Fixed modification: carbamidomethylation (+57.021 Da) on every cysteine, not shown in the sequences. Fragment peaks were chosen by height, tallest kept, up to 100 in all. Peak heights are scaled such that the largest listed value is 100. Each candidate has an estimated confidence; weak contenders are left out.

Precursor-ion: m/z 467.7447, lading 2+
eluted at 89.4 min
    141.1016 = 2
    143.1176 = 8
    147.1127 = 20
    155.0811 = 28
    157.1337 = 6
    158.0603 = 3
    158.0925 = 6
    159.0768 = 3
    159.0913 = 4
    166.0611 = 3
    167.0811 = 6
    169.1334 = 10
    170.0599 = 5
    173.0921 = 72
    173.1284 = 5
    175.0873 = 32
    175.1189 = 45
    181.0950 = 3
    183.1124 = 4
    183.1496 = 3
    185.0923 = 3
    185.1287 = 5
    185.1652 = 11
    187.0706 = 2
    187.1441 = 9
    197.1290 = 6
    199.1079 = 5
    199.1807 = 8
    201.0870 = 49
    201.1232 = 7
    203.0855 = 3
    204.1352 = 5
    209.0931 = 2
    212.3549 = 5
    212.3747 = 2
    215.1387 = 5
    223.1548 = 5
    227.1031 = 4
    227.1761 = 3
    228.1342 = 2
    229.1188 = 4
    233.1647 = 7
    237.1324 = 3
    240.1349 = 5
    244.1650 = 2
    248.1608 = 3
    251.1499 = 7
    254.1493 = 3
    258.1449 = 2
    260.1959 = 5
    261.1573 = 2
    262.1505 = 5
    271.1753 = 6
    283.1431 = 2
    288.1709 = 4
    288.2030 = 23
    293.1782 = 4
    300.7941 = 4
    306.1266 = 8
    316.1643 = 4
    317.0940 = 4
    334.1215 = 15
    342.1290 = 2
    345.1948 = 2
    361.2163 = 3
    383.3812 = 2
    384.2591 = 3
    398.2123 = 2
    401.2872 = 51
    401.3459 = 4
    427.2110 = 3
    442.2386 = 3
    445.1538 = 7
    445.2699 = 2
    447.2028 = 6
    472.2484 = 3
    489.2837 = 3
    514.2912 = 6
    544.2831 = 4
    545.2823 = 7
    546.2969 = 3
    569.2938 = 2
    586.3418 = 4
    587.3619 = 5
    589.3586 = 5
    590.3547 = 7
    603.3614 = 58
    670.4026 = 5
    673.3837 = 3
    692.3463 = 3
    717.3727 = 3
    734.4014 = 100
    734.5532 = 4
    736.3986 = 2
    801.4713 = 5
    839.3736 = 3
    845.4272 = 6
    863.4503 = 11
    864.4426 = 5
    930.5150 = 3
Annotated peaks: 175.1189 [y1], 288.2030 [y2], 401.2872 [y3], 587.3619 [y4], 734.4014 [y5], 863.4503 [y6], 201.0870 [b2], 158.0925 [y1-NH3], 271.1753 [y2-NH3], 384.2591 [y3-NH3], 670.4026 [y5-CH4SO], 717.3727 [y5-NH3], 845.4272 [y6-H2O], 173.0921 [a2], 199.1807 [LI-CO internal], 227.1761 [LI internal], 306.1266 [M[+15.9949]W-CO internal], 334.1215 [M[+15.9949]W internal], 447.2028 [M[+15.9949]WL internal], 159.0913 [immonium W]
ID: AEM[+15.9949]WLIR [favoured, 65%] / AEMW[+15.9949]LIR [outside chance, 35%]
Observed mass: 933.475 Da

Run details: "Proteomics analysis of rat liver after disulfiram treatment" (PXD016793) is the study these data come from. In terms of species, the sample is from Rattus norvegicus. Sample conditions: strain: Sprague-Dawley; material: liver; treatment: none (standard diet alone); dose: 0 mg/kg body weight; medium: standard diet; time: 12 weeks. The enzyme used for digestion was trypsin. Which instrument and fragmentation? Q Exactive and HCD.